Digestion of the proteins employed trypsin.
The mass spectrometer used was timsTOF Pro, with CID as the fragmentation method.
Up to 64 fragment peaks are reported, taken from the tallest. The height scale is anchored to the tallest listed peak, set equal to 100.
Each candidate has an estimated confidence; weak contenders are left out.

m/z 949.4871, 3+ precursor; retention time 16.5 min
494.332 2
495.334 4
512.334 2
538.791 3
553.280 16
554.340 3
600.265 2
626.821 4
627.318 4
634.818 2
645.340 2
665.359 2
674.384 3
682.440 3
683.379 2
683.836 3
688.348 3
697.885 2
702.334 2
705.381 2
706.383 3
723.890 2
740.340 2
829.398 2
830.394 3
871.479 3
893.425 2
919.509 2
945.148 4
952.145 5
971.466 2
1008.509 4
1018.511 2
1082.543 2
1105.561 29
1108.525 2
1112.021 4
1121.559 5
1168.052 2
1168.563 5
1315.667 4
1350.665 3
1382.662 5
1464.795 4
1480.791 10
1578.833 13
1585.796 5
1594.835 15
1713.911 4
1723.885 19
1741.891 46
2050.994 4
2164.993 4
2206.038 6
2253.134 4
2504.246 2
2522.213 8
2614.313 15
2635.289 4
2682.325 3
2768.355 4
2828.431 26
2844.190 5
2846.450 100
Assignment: unassigned
Precursor neutral mass: 2845.439 Da